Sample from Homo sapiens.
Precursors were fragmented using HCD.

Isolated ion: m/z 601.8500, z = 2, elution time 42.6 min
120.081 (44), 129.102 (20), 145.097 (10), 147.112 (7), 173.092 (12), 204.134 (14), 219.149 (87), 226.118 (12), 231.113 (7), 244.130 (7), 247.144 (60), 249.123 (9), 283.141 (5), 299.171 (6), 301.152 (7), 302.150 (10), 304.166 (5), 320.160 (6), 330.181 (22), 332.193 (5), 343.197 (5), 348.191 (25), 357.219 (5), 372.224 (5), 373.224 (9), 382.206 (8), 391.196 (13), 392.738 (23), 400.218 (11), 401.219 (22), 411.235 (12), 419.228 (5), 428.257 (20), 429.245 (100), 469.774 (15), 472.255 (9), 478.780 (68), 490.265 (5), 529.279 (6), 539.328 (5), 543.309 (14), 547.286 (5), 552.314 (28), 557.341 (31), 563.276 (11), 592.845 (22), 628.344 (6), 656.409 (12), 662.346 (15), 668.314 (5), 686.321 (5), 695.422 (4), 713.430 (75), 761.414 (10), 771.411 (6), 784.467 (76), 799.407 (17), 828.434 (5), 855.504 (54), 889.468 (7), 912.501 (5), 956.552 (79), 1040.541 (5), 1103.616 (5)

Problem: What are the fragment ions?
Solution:
147.112  y1 +K
204.134  y2 +G
332.193  y3 +Q
429.245  y4 +P
557.341  y5 +K
656.409  y6 +V
713.430  y7 +G
357.219  y7++
784.467  y8 +A
392.738  y8++
855.504  y9 +A
428.257  y9++
956.552  y10 +T
478.780  y10++
1103.616  y11 +F
552.314  y11++
247.144  b2 +VF
348.191  b3 +T
419.228  b4 +A
490.265  b5 +A
547.286  b6 +G
129.102  y1-H2O
411.235  y4-H2O
469.774  y10-H2O++
543.309  y11-H2O++
330.181  b3-H2O
401.219  b4-H2O
472.255  b5-H2O
529.279  b6-H2O
628.344  b7-H2O
219.149  a2
592.845  precursor-H2O++
145.097  internal TA-CO
173.092  internal TA
226.118  internal PQ
231.113  internal FT-H2O
244.130  internal TAA
249.123  internal FT
283.141  internal PQG
299.171  internal AAGV
301.152  internal TAAG
302.150  internal FTA-H2O
320.160  internal FTA
391.196  internal FTAA
120.081  immonium F

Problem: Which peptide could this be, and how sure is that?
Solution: VFTAAGVKPQGK
Match probability: 0.99

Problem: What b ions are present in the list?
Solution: b2, b3, b4, b5 and b6.